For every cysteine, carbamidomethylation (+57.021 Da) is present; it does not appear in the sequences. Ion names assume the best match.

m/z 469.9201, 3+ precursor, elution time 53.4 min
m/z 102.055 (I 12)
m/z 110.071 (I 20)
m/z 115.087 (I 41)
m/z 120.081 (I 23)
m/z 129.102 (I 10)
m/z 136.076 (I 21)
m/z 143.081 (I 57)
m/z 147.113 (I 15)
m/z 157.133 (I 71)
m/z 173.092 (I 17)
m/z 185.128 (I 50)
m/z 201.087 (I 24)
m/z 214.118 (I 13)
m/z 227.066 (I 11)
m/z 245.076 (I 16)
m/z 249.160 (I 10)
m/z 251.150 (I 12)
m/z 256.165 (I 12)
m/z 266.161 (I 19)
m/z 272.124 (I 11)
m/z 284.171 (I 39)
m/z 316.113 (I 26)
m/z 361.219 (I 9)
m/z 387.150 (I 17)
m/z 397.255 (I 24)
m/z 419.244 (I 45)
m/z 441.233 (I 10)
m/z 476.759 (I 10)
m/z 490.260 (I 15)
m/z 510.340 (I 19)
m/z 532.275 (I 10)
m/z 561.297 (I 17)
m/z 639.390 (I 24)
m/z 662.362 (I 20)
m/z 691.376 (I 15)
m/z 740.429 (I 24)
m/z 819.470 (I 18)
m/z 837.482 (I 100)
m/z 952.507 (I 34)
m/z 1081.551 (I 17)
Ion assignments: {"147.113": "y(1) +K", "284.171": "y(2) +H", "397.255": "y(3) +L", "510.340": "y(4) +I", "740.429": "y(6) +TE", "837.482": "y(7) +P", "419.244": "y(7)++", "952.507": "y(8) +D", "476.759": "y(8)++", "1081.551": "y(9) +E", "185.128": "b(2) +LA", "256.165": "b(3) +A", "129.102": "y(1)-H2O", "266.161": "y(2)-H2O", "819.470": "y(7)-H2O", "532.275": "y(9)-H2O++", "157.133": "a(2)", "115.087": "internal-AA-CO", "143.081": "internal-AA", "173.092": "internal-AE-CO", "201.087": "internal-AE", "214.118": "internal-AAA", "227.066": "internal-ED-H2O", "245.076": "internal-ED", "251.150": "internal-LH", "272.124": "internal-AAE", "316.113": "internal-AED", "387.150": "internal-AAED", "441.233": "internal-PTEI", "691.376": "internal-PTEILH", "102.055": "imm. E", "110.071": "imm. H"}
Plausible peptides: {"LAAAEDPTEILHK": "secure"}
Chemical formula: C62H102N16O21
Theoretical neutral mass: 1406.7405 Da
Precursor error: -1.5 ppm
Share of listed intensity explained: 85%
Bonds covered: 10 of 12
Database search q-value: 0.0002
Protein match: Uncharacterized protein (PBR_0176, D8DZW9)
Precursor neutral mass: 1406.738 Da
Residues the ladder does not order: L1-A2, T8-E9

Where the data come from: The sample was sourced from Segatella baroniae B14. Experimental condition: strain: B14; material: cells; medium: M2-B. The enzyme used for digestion was trypsin. Instrument = Q Exactive HF; fragmentation = HCD.